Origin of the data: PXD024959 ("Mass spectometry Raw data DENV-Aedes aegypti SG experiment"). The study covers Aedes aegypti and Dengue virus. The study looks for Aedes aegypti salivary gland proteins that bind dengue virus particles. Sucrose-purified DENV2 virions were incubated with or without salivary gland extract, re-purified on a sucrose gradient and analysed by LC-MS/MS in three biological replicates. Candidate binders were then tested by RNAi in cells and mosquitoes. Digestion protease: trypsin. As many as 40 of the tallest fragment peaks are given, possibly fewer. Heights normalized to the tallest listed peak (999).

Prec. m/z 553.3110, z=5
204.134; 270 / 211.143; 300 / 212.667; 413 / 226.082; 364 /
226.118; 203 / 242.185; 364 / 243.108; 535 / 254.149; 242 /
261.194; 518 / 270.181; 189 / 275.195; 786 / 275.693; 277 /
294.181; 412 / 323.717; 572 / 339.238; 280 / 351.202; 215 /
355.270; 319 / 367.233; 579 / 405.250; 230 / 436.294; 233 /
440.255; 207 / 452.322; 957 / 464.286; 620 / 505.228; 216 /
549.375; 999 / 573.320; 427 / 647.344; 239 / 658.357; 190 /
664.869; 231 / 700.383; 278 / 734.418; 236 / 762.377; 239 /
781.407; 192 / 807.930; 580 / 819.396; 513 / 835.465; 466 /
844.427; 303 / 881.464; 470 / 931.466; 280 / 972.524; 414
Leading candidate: LKIPPPINQFSQALDKHTAQQLFK
Match confidence: 99%
Modified residues: none
Elemental formula: C128H204N34O34
Precursor error: -3.4 ppm
Intensity explained: 53%
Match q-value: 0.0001
Peak identities: 549.375 (b5), 452.322 (b4), 807.930 (y14(2+)), 323.717 (b6(2+)), 243.108 (int NQ), 881.464 (y15(2+)), 835.465 (y7), 972.524 (y8), 294.181 (y2), 242.185 (b2), 355.270 (b3), 211.143 (int IP), 339.238 (int KIP), 700.383 (y12(2+)), 204.134 (y3(2+)), 734.418 (y6), 436.294 (int KIPP), 664.869 (y11(2+)), 405.250 (int IPPP)